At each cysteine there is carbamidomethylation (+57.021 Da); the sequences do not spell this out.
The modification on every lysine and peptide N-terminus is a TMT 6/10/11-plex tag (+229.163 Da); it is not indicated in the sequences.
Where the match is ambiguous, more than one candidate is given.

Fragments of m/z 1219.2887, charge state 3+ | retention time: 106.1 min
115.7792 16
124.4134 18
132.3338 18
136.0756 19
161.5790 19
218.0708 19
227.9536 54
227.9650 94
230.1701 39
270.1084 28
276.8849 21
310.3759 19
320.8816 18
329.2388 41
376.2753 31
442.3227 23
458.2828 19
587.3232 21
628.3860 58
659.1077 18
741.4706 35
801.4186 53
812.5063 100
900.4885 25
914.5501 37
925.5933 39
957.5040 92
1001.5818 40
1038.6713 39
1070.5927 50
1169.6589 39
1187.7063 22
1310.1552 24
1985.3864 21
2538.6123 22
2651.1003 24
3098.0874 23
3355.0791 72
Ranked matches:
1) DLEVDVGLVYSLGPDFPAYEMDSPEAQIK	0.90
Modified residues: only the fixed ones
Calculated mass: 3654.8421 Da
Matched intensity: 36%
From protein: Kinesin-like protein (pav, Q8SXT9)
Protein positions: 494-522
Taxon: Drosophila melanogaster
Neutral mass: 3654.844 Da
What each peak is: 376.2753: y1, 914.5501: y6, 1001.5818: y7, 458.2828: b2, 587.3232: b3, 801.4186: b5, 900.4885: b6, 957.5040: b7, 1070.5927: b8, 1169.6589: b9, 270.1084: internal-GPD, 136.0756: Imm-Y, 230.1701: whole tag

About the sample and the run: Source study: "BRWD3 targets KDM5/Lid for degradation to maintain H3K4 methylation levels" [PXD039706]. Sampled organism(s): Drosophila melanogaster. Experimental condition: material: embryos; time: 18-24 h after egg laying; extract: anti-HA immunoprecipitation; mixed conditions: BRWD3-HA IP and Oregon-R control IP, 3 replicates each. Peptides were produced with trypsin as the protease. MS instrument: Orbitrap Fusion | fragmentation: HCD.